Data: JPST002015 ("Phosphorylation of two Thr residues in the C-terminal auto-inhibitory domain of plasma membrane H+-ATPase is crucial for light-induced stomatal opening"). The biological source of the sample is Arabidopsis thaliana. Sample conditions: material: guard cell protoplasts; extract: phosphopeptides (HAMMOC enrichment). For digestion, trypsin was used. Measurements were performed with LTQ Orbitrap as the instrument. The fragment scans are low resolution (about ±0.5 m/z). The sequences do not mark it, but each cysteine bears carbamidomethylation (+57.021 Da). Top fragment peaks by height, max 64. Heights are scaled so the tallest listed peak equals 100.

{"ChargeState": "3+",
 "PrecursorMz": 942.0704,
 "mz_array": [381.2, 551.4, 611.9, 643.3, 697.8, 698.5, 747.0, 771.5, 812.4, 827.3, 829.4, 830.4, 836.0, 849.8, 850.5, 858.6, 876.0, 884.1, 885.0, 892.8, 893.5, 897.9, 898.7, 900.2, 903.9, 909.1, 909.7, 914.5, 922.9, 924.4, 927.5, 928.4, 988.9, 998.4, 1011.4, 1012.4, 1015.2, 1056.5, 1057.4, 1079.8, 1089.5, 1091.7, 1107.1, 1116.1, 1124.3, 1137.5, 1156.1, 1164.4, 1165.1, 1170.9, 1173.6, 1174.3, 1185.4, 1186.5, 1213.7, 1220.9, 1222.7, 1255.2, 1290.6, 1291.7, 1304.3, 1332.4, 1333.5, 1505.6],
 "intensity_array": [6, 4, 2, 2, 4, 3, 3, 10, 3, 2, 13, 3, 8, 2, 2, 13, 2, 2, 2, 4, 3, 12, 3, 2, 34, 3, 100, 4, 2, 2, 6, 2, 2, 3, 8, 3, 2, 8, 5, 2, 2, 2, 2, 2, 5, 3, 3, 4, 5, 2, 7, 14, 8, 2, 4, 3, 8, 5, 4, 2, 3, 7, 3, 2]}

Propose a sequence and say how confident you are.
VEREEGELS[+79.9663]PNGDFEEDNFAVYAK (prob. 0.99)

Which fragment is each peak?
381.2 y3, 551.4 y5, 611.9 b11-H3PO4++, 643.3 b5, 697.8 b13-H3PO4++, 747.0 b13++, 771.5 b14-H3PO4++, 812.4 y7, 829.4 b7, 830.4 b7 iso1, 836.0 b15-H3PO4++, 858.6 y15++, 885.0 b15++, 909.7 parent-H3PO4+++, 924.4 b8-H2O, 927.5 y8, 928.4 y8 iso1, 1015.2 b18-H3PO4++, 1056.5 y9, 1057.4 y9 iso1, 1107.1 y20-H3PO4++, 1137.5 b19++, 1156.1 y20++, 1255.2 b22-H3PO4++, 1290.6 b23-H3PO4++, 1304.3 b22++

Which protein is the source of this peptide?
Paired amphipathic helix protein Sin3-like 3 (SNL3, O48686), residues 890 to 913; it is shared, with other genes numbering 4.